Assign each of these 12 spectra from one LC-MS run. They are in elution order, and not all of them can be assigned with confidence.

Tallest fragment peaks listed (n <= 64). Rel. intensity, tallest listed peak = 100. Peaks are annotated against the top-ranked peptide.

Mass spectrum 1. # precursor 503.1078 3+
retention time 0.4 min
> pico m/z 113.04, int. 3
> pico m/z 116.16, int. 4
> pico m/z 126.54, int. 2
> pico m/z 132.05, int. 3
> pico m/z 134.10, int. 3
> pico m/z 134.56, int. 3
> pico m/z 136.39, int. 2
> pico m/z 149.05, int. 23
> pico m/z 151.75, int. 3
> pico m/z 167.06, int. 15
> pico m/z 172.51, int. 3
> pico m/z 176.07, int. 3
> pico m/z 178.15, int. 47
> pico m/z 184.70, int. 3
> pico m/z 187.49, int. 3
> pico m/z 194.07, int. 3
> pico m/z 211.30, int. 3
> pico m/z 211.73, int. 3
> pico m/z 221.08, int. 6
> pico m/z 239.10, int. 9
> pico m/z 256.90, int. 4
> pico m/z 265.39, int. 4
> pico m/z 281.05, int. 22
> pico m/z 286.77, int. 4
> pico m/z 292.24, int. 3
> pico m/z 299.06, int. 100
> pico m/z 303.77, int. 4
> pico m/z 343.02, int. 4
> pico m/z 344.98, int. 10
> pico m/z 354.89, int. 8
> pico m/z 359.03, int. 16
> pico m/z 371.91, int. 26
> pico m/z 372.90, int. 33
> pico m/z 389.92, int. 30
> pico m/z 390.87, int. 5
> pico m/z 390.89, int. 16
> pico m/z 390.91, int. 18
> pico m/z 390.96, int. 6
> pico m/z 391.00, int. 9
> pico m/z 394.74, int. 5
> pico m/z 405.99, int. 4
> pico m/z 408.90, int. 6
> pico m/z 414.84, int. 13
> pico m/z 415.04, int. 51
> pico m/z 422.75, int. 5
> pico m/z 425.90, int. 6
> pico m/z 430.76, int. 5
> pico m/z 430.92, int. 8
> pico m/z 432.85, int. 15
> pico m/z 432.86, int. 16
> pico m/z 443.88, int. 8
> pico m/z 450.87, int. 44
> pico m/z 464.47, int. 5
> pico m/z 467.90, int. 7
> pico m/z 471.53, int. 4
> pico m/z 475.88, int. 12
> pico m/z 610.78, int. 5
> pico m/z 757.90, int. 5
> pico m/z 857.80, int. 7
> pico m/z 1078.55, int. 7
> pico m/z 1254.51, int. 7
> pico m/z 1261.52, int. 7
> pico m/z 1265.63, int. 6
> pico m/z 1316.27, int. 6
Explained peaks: none
Rank 1: no confident match

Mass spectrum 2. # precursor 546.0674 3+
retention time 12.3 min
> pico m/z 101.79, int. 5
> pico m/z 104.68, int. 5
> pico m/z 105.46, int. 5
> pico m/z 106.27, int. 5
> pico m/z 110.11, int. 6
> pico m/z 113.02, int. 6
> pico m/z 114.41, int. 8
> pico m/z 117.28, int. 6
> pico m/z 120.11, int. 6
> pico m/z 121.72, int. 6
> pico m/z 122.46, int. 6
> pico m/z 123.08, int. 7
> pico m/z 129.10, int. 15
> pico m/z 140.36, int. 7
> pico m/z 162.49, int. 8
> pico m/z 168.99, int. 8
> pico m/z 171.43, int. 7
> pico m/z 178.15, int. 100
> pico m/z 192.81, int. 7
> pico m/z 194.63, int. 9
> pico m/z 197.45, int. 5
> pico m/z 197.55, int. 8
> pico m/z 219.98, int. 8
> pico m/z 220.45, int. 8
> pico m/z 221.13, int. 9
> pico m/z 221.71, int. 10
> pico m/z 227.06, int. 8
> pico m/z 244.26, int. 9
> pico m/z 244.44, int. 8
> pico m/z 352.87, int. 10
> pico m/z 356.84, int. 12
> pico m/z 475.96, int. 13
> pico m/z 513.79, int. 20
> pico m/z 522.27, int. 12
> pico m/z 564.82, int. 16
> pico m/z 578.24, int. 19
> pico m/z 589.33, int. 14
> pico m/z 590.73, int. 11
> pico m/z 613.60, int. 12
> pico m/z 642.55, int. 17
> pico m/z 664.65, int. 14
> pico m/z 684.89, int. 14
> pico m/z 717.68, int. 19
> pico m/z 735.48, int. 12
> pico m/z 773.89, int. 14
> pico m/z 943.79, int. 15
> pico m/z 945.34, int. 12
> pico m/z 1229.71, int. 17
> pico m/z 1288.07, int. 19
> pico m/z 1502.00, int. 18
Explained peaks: none
Rank 1: unknown

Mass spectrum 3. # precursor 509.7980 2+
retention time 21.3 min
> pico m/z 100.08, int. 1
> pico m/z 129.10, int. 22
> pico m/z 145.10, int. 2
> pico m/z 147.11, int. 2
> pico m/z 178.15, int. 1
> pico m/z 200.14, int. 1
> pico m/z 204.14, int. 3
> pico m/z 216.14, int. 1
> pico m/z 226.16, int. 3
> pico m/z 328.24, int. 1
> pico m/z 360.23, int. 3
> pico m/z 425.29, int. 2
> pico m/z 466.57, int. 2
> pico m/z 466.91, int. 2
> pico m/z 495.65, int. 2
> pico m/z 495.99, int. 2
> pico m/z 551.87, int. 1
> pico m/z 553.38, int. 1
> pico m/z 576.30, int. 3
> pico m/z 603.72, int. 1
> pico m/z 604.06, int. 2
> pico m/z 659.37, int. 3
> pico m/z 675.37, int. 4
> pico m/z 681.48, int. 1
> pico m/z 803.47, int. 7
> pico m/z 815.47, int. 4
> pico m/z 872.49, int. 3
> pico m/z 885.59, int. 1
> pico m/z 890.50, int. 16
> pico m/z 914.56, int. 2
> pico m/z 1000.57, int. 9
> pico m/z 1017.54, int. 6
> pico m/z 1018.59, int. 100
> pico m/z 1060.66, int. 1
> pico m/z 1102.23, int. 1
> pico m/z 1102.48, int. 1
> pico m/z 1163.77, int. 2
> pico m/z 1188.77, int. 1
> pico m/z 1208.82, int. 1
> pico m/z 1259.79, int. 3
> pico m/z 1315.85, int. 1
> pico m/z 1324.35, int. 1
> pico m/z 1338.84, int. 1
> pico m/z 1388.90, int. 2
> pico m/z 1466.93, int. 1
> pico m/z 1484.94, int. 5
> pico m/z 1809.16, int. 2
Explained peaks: y_1 +K at 147.11, y_6 at 675.37, y_7 +K at 803.47, y_8 +S at 890.50, b_2 +KS at 216.14, b_8 at 872.49, y_1-H2O at 129.10, p at 1018.59
Rank 1: KSKKEDGVK
ID confidence: highly likely
Order taken from the database: K4-V8

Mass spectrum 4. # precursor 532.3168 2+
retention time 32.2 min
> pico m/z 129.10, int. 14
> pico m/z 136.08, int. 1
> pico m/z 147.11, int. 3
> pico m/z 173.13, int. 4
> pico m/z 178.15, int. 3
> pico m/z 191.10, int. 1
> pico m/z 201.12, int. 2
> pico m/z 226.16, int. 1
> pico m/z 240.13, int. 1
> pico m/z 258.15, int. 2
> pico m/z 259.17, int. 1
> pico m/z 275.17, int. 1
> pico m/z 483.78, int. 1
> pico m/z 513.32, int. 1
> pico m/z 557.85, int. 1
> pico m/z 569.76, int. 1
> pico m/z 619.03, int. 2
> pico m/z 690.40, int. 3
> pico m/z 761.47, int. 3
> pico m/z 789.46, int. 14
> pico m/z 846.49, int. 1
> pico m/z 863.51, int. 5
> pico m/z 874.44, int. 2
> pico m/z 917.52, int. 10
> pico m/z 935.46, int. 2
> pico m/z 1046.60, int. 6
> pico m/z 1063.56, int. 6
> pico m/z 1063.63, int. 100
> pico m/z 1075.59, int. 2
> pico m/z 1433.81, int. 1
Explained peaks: y_1 +K at 147.11, y_2 +Q at 275.17, y_7 at 863.51, b_2 +TV at 201.12, b_6 at 690.40, b_7 +V at 789.46, b_8 +Q at 917.52, y_1-H2O at 129.10, y_2-NH3 at 258.15, y_7-NH3 at 846.49, a_2 at 173.13, a_7 at 761.47, p at 1063.63, immonium Y at 136.08
Rank 1: TVYRGLVQK
ID confidence: highly likely
Order taken from the database: T1-V2, Y3-L6

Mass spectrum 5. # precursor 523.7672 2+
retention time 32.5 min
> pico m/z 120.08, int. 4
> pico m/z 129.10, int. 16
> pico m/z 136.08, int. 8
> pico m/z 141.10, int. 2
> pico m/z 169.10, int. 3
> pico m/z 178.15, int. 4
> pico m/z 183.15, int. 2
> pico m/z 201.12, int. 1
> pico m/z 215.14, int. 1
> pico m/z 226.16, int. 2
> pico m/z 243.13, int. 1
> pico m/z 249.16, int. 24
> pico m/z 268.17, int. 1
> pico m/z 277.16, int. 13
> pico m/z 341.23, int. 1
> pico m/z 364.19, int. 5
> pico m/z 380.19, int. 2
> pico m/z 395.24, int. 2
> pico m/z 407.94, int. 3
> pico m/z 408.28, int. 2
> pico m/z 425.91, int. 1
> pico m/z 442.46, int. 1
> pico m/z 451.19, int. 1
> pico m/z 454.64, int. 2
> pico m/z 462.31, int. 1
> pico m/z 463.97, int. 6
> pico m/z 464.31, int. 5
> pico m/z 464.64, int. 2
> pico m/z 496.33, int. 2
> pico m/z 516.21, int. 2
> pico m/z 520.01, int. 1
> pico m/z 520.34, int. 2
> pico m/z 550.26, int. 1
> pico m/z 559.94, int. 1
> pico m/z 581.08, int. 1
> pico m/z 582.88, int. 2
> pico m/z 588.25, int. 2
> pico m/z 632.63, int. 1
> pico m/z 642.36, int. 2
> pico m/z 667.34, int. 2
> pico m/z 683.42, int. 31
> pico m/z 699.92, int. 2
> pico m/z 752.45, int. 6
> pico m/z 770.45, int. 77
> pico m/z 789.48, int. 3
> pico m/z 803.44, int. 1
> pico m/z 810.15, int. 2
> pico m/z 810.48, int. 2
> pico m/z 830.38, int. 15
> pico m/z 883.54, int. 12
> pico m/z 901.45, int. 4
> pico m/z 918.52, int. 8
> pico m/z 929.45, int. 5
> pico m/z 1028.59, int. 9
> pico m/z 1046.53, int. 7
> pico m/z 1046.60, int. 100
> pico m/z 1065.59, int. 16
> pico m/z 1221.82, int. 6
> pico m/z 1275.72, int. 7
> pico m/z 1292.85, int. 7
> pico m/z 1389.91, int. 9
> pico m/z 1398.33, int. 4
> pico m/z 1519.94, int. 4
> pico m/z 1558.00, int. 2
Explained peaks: y_6 at 667.34, b_2 +IE at 243.13, b_3 +H at 380.19, b_7 at 830.38, b_8 +V at 929.45, a_2 at 215.14, a_8 at 901.45, p at 1046.53
Rank 1: IEHPHTDVV
ID confidence: less likely

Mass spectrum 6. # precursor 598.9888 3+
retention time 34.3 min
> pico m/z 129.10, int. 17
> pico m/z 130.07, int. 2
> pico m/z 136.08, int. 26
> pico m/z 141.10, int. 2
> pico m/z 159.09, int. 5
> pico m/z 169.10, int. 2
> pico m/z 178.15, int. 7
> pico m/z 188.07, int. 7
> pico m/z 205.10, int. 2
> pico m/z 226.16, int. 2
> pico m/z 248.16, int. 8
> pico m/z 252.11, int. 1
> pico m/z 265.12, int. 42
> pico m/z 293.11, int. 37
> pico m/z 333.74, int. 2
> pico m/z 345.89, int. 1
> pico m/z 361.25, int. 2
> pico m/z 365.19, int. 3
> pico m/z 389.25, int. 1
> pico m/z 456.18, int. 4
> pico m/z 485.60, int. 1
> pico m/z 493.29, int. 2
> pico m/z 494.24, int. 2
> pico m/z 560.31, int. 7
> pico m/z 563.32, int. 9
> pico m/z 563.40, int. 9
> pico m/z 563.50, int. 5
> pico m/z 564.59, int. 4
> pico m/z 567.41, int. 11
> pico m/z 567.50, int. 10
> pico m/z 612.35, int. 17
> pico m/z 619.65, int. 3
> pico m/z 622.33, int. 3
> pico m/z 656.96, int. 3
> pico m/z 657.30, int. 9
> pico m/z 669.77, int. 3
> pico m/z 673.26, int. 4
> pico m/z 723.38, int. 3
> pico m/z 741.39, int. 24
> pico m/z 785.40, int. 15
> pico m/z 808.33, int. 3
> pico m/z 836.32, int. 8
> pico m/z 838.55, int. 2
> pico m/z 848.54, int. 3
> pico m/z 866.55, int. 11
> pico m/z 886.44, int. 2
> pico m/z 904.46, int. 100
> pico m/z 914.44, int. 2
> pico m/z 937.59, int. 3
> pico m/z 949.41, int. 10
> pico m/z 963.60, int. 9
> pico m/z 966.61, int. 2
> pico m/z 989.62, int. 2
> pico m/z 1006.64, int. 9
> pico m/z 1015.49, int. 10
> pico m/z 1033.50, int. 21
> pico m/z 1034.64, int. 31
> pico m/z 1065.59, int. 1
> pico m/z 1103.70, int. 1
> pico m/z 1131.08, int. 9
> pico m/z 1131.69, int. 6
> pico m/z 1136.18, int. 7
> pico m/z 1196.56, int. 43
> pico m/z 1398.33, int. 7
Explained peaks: none
Rank 1: no confident match

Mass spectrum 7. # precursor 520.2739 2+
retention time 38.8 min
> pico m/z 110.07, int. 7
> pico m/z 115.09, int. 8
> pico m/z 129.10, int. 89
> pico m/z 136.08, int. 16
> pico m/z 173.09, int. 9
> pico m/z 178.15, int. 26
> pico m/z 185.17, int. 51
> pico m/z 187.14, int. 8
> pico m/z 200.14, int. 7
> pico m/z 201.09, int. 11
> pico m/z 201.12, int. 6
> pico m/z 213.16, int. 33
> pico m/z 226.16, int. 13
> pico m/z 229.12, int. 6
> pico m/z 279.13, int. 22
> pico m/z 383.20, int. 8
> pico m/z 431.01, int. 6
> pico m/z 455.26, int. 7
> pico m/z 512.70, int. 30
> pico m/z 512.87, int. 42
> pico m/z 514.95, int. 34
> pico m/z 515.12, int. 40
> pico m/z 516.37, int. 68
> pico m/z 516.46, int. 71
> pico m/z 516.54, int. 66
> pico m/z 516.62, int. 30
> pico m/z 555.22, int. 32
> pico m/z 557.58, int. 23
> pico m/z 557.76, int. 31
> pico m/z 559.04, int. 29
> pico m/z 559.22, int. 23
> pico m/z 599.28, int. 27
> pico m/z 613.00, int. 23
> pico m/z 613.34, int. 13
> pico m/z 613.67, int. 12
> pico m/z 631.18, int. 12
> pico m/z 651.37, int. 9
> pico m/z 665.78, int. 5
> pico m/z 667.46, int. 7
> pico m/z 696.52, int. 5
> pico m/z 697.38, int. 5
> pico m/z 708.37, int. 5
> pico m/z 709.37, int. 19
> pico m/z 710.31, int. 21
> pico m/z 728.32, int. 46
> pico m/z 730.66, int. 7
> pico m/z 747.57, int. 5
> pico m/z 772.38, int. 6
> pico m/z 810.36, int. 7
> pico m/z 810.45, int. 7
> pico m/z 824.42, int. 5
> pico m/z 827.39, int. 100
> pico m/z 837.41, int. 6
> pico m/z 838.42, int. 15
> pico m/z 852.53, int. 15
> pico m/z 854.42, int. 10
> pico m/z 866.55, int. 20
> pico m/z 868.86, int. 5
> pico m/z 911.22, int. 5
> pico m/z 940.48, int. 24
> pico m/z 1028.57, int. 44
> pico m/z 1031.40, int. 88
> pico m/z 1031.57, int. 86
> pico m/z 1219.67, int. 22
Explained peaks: y_3 +HQV at 383.20, y_5 +SE at 599.28, y_6 +E at 728.32, y_7 +V at 827.39, y_8 +L at 940.48, b_2 +VL at 213.16, y_2-NH3 at 229.12, y_6-H2O at 710.31, y_7-NH3 at 810.36, a_2 at 185.17, immonium H at 110.07
Rank 1: VLVESEHQV
ID confidence: almost certain
Order taken from the database: S5-E6, H7-V9

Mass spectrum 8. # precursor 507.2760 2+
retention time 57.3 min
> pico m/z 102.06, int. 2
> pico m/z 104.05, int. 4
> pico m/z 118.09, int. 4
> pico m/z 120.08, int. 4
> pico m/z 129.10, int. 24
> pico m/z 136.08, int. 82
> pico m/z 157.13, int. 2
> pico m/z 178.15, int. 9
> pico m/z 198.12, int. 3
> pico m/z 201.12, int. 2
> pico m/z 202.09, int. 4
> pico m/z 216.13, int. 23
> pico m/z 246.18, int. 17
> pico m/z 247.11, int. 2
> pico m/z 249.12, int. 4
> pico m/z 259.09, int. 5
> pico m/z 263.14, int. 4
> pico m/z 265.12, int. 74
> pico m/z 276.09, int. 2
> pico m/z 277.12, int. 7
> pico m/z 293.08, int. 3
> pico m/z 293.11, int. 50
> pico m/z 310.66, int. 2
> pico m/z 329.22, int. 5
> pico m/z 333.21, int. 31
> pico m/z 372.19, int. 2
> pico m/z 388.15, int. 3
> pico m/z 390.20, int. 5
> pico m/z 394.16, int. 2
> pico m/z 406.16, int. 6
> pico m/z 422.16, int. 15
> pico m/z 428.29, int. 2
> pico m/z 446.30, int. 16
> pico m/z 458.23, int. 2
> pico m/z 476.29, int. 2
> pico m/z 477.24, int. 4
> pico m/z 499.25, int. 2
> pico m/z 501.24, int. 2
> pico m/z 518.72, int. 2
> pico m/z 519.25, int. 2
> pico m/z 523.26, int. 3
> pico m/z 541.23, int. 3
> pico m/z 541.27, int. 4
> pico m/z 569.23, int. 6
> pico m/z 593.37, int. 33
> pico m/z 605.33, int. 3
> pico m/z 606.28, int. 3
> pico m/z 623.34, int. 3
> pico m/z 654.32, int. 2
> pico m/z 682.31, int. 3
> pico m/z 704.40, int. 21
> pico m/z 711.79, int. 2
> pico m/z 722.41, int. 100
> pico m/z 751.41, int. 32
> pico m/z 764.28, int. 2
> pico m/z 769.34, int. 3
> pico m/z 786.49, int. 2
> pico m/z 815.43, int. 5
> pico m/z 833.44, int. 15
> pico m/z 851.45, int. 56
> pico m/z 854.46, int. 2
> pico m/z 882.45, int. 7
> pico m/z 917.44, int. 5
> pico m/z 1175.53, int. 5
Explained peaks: y_2 +ML at 263.14, y_6 at 704.40, b_7 at 751.41, b_8 +M at 882.45, a_8 at 854.46, immonium M at 104.05
Rank 1: TAHLSLQML
ID confidence: about even
Likely co-fragmented peptide: YEEFLSKV/2 at m/z 507.76, with y_1 at 118.09, y_2 at 246.18, b_2 at 293.11, y_3 at 333.21, b_3 at 422.16, y_4 at 446.30, b_4 at 569.23, y_5 at 593.37, b_5 at 682.31, y_6 at 722.41, b_6 at 769.34, y_7 at 851.45

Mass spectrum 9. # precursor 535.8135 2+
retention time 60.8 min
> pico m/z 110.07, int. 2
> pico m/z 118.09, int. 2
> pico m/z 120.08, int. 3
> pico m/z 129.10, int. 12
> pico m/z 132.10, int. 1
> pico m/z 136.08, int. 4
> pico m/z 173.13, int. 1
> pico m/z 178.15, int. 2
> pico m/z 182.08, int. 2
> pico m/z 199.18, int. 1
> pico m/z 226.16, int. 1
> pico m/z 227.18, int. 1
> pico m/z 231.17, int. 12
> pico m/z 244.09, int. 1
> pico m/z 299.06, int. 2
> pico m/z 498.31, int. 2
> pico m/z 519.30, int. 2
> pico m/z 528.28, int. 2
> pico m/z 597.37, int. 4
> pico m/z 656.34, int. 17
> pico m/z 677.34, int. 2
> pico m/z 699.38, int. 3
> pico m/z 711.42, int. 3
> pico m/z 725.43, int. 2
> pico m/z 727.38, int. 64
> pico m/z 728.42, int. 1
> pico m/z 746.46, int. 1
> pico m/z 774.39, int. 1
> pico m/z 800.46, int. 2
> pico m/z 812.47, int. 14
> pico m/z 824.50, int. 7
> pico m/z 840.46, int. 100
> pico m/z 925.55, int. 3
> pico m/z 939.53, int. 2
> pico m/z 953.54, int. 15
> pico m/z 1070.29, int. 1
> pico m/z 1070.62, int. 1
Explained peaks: y_1 +V at 118.09, y_2 +L at 231.17, b_4 at 528.28, b_5 +Q at 656.34, b_6 +A at 727.38, b_7 +L at 840.46, b_8 +L at 953.54, a_6 at 699.38, a_7 at 812.47, a_8 at 925.55, p at 1070.62, internal LL-CO at 199.18, internal LL at 227.18
Rank 1: RELEQALLV
ID confidence: highly likely
Order taken from the database: R1-E4

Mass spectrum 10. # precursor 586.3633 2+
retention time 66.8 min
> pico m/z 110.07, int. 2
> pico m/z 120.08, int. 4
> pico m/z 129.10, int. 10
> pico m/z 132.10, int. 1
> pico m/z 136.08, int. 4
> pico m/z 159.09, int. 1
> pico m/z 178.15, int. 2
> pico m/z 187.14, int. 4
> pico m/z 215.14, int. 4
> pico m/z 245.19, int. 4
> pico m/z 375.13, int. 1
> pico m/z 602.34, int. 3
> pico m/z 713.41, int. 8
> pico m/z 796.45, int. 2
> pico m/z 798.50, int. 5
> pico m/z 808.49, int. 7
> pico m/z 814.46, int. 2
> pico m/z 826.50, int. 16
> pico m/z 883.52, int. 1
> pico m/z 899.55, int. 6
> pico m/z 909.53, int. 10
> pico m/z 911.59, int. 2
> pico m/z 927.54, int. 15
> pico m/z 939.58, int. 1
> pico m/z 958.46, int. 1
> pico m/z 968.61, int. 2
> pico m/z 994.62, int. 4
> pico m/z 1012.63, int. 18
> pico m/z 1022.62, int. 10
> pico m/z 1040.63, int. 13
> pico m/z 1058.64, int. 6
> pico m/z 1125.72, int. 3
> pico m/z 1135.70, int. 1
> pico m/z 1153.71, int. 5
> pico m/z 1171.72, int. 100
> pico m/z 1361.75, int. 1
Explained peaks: y_1 +L at 132.10, y_2 +L at 245.19, b_5 at 713.41, b_6 +L at 826.50, b_7 +T at 927.54, b_8 +L at 1040.63, b_6-H2O at 808.49, b_7-H2O at 909.53, b_8-H2O at 1022.62, a_6 at 798.50, a_7 at 899.55, a_8 at 1012.63, p at 1171.72, immonium W at 159.09
Rank 1: RLWEKLTLL
ID confidence: highly likely
Order taken from the database: R1-K5

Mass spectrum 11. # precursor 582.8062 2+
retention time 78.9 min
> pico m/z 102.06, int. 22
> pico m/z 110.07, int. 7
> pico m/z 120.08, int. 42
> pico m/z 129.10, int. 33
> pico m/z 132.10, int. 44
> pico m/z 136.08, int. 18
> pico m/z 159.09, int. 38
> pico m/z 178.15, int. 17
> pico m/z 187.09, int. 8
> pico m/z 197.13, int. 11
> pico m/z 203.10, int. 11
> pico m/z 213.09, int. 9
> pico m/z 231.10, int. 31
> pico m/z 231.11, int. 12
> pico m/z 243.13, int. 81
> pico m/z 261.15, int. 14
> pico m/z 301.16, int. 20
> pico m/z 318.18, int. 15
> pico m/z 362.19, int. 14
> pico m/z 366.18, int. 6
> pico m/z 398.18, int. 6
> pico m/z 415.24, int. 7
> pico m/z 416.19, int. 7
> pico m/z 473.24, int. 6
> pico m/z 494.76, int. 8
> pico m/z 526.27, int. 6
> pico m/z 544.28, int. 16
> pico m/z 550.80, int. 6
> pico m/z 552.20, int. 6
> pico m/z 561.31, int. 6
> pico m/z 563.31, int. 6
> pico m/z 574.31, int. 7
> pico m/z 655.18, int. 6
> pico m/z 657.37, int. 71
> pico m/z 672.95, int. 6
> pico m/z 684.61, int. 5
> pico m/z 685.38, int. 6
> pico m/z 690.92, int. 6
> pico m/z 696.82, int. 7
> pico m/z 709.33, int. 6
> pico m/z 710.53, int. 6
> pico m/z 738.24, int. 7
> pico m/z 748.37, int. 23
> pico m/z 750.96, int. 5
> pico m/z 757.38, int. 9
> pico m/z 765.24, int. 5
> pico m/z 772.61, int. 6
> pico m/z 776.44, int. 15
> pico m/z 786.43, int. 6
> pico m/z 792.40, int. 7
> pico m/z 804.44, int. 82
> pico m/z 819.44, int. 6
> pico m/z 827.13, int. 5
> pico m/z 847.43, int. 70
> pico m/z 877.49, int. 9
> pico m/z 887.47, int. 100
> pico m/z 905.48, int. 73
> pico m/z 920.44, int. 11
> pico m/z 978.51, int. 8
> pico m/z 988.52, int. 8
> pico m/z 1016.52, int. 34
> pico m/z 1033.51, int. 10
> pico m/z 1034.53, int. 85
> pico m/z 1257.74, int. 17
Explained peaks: y_1 +I at 132.10, y_2 +W at 318.18, b_7 at 847.43, b_8 +W at 1033.51, a_7 at 819.44, immonium W at 159.09
Rank 1: TRCRSRSWI
ID confidence: more likely than not

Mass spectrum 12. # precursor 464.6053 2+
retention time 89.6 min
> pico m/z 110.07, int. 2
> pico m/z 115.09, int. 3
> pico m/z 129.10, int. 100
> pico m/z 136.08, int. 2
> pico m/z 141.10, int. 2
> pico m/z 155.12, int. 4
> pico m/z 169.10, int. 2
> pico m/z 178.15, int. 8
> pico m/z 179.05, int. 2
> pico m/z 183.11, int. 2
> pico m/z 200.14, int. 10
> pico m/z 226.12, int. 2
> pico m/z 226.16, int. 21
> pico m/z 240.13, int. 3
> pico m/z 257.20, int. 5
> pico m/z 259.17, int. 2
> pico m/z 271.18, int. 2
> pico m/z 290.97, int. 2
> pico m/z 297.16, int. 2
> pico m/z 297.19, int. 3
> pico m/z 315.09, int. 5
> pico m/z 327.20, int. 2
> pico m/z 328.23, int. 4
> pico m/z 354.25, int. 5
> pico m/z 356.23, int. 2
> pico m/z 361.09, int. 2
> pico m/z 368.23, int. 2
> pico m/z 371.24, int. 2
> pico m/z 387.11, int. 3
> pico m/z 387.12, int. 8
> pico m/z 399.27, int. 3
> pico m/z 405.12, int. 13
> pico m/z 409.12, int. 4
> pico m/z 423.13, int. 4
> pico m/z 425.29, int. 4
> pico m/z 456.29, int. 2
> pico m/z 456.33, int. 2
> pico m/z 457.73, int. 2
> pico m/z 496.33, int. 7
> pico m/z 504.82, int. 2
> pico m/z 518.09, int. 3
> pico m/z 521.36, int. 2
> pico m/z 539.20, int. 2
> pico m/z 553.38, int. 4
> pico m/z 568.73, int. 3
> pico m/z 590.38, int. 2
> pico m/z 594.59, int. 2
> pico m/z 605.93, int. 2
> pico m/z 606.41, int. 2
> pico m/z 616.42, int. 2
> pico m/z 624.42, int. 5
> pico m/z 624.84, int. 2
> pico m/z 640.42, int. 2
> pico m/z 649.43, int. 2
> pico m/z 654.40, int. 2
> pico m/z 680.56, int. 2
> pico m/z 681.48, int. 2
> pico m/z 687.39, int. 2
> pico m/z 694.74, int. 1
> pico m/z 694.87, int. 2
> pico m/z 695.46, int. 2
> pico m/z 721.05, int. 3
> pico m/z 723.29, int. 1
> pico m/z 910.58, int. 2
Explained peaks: none
Rank 1: no confident match

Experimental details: organism=Homo sapiens. The sample: strain: ECN90 beta-cell line; material: pancreatic beta cells; treatment: interferon-alpha; fraction: even HPLC fractions pool. A protease was not used on the sample before the peptides were measured. For these measurements the instrument was Q Exactive HF.